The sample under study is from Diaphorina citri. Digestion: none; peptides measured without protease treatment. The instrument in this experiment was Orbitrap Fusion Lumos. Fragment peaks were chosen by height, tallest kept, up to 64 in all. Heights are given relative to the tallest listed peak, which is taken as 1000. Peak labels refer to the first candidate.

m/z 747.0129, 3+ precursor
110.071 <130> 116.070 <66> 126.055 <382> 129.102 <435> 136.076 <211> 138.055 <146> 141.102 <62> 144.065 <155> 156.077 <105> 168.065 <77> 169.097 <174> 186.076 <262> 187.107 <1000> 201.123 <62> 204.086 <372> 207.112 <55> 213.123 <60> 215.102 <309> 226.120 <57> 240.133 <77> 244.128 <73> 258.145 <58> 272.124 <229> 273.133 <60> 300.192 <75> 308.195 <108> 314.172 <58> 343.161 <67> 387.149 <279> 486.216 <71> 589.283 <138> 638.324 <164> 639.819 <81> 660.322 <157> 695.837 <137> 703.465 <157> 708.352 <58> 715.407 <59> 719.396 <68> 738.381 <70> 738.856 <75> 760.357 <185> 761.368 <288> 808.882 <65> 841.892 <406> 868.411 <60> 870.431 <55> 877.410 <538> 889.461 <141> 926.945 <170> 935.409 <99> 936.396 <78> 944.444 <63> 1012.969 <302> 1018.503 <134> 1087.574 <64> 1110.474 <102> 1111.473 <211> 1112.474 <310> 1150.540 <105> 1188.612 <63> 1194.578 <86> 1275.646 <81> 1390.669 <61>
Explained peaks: y(1) at 156.077, y(5) at 589.283, y(6) at 660.322, y(7) at 761.368, y(8) at 889.461, y(9) at 1018.503, y(11) at 1188.612, y(12) at 1275.646, y(12) 2+ at 638.324, y(13) at 1390.669, y(13) 2+ at 695.837, y(14) 2+ at 760.357, y(15) 2+ at 841.892, y(16) 2+ at 877.410, y(17) 2+ at 926.945, y(19) 2+ at 1012.969, b(2) at 215.102, b(3) at 272.124, b(4) at 387.149, b(5) at 486.216, y(16)-H2O 2+ at 868.411, a(2) at 187.107, a(3) at 244.128, int(EK-H2O) at 240.133, int(EK) at 258.145, int(GDVA) at 343.161, Imm-H at 110.071, Imm-Y at 136.076
Sequence: DVGDVAYEDSGLEKTAGGRYH (firm, 99%)
PTMs: none | Chemical formula: C95H143N27O36 | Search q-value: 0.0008